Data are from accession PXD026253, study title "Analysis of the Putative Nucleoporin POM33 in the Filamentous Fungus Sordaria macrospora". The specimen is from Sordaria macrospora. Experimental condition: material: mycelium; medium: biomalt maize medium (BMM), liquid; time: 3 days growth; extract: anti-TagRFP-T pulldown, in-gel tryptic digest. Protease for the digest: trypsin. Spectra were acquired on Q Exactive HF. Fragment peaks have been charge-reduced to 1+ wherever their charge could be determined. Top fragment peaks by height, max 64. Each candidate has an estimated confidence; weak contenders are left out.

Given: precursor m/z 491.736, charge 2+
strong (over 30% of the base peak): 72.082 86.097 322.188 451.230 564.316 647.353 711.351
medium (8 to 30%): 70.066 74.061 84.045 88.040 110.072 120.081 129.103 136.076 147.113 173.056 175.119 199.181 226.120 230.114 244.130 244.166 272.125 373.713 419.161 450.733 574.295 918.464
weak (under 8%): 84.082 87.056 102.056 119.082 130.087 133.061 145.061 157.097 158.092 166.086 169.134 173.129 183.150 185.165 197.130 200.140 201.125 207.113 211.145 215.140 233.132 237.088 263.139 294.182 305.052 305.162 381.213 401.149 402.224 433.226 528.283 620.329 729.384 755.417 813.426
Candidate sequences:
1) DGVM(ox)IEFR (confidence 99%)
Elemental formula: C42H67N11O14S; Monoisotopic mass: 981.4590 Da; Intensity explained: 66%; Bonds covered: 6 of 7; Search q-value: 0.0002; Protein: Uncharacterized protein (SMACR_05894, A0A8S8ZXQ6); Taxon: Sordaria macrospora
Interpreted peaks:
175.119 y1+
322.188 y2+
451.230 y3+
564.316 y4+
711.351 y5+
173.056 b2+
272.125 b3+
419.161 b4+
158.092 y1-NH3+
305.162 y2-NH3+
647.353 y5-CH4SO+
401.149 b4-H2O+
88.040 a1+
145.061 a2+
244.130 a3+
129.103 int(GV-CO)
157.097 int(GV)
72.082 immonium V
84.045 immonium E-H2O
86.097 immonium L/I
102.056 immonium E
120.081 immonium F